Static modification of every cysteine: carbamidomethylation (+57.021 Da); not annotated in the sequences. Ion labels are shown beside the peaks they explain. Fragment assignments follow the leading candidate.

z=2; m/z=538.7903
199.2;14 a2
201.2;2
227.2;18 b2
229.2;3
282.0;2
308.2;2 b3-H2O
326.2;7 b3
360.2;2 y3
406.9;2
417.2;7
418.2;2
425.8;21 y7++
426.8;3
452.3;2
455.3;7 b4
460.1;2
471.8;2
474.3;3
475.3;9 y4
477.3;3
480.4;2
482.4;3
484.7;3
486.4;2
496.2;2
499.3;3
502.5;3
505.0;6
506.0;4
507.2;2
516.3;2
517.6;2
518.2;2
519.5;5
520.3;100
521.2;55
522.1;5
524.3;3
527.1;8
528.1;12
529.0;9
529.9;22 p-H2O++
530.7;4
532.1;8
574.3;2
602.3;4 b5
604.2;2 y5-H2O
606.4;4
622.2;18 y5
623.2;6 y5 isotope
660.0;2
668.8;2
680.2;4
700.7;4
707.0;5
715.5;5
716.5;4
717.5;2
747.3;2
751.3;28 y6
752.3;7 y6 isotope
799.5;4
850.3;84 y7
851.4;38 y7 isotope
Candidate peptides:
#1 LIVEFDNAR	almost certain, 99%
Modified residues: none
Chemical formula: C48H77N13O15
Theoretical neutral mass: 1075.5662 Da
Backbone bonds with an ion: 5 of 8
Source protein: RuBisCO large subunit-binding protein subunit alpha (KP509_10G077900, A0A8T2U0W5)
Species: Ceratopteris richardii
Neutral mass: 1075.566 Da

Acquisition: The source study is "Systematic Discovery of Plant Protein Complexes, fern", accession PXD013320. This one is from Ceratopteris richardii. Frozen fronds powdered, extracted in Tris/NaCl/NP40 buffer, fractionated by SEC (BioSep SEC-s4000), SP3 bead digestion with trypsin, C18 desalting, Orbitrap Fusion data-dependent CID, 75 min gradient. Sample details: run type: fraction series; material: frond extract; extract: native extract, size exclusion chromatography. Peptides were generated by digestion with trypsin. Instrument of acquisition: Orbitrap Fusion. MS2 resolution: low (0.5 m/z tolerance).